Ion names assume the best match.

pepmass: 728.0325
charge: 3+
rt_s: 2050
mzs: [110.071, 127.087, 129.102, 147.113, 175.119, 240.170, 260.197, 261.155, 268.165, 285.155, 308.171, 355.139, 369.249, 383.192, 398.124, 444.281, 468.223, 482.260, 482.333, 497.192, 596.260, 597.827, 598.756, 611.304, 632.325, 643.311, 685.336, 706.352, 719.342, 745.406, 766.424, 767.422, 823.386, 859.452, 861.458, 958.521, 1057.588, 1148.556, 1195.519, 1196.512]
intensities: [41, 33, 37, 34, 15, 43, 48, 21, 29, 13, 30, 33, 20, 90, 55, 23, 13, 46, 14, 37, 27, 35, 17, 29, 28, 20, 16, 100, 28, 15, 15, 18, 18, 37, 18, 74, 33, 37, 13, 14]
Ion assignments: y1 147.113 | y2 260.197 | y6 632.325 | y7 745.406 | y8 859.452 | y9 958.521 | y10 1057.588 | y11(2+) 597.827 | y13(2+) 706.352 | b14(2+) 719.342 | y1-H2O 129.102 | int(NIG) 285.155 | imm. H 110.071
Proposed peptide: [Carbamyl]-ALNSASAIGC[Carbamidomethyl]HVVNIGAEDLK
Estimated probability: 90%
PTMs: carbamylation on the N-terminus and carbamidomethylation on C10 | Precursor error: -4.2 ppm | Intensity explained: 41% | Cleavages seen: 9 of 20 | Source protein: Plastin-2 (LCP1, P13796) | Location: 197-217 | Taxon: Homo sapiens | Observed mass: 2181.076 Da | Order not shown by the fragments: A1-I8, G9-C10, G16-D19

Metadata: Sample origin: Homo sapiens. Recorded for this sample: clinical group: histologically normal; time: adult; material: lung; extract: basic reversed-phase peptide fractionation; method: basic reversed-phase fractionation, LTQ Orbitrap Velos; fraction: 14. Fragmentation mode: HCD.